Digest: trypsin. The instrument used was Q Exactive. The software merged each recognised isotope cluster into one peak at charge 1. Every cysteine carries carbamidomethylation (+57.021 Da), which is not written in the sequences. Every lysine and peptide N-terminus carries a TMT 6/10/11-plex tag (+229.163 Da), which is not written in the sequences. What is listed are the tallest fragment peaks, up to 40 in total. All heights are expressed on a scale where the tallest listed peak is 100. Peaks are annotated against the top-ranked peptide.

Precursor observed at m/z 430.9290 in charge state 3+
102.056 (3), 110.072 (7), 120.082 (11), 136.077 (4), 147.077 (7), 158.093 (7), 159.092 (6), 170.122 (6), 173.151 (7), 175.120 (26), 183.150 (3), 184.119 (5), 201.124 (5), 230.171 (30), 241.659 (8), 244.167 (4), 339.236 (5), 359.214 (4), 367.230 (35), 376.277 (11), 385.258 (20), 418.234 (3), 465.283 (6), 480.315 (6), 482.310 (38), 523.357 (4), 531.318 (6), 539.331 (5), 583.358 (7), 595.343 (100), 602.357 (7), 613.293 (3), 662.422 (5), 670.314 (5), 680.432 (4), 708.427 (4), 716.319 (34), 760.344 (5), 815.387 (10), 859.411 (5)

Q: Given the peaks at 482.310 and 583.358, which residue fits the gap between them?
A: Measured gap 101.048 versus residue mass 101.048: a match to threonine (T).

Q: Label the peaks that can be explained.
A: 175.12 y1, 385.26 y3, 482.31 y4, 241.66 y4++, 583.36 y5, 367.23 b1, 184.12 b1++, 480.32 b2, 595.34 b3, 708.43 b4, 158.09 y1-NH3, 465.28 y4-NH3, 339.24 a1, 680.43 a4, 110.07 imm. H, 230.17 tag ion

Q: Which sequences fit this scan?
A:
* HLDITPPLR	0.99

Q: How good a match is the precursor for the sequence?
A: Theoretical m/z 430.9292; mass error -0.5 ppm.

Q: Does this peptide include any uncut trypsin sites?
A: There are none.

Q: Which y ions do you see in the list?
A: y1, y3, y4 and y5.

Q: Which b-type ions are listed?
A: b1, b2, b3 and b4.